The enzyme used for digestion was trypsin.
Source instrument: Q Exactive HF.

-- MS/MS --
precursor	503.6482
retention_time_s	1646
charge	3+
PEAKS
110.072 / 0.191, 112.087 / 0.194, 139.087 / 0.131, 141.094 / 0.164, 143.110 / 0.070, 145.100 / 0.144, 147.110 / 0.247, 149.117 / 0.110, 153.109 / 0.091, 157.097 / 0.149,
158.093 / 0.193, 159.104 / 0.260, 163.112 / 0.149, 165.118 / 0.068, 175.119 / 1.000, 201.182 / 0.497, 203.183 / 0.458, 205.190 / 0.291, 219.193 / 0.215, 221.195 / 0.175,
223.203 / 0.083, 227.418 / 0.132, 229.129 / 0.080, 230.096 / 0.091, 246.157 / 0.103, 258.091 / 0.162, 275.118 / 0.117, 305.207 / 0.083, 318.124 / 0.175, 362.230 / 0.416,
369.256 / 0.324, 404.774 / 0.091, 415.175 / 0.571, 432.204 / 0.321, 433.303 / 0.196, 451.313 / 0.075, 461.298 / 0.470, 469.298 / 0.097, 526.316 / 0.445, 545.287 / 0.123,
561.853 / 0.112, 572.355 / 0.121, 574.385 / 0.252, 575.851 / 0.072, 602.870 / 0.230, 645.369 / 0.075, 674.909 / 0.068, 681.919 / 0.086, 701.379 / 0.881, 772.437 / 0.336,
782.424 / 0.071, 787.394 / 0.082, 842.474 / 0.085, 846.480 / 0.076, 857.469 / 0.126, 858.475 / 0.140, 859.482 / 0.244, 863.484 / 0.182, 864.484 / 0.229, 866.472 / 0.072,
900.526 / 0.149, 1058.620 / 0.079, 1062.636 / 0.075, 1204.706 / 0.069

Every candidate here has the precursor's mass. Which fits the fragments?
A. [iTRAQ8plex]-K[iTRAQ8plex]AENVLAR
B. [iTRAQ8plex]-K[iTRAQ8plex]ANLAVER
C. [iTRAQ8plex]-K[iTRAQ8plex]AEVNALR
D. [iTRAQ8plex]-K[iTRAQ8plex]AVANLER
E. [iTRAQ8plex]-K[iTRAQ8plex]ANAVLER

Answer: A, [iTRAQ8plex]-K[iTRAQ8plex]AENVLAR.

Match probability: 99%
Ion assignments: y1 175.119, y2 246.157, y5 572.355, y7 772.437, b1^2 369.256, b2^2 404.774, b3^2 469.298, b4^2 526.316, b5^2 575.851, y1-NH3 158.093, y2-NH3 229.129, R-NH3 immonium 112.087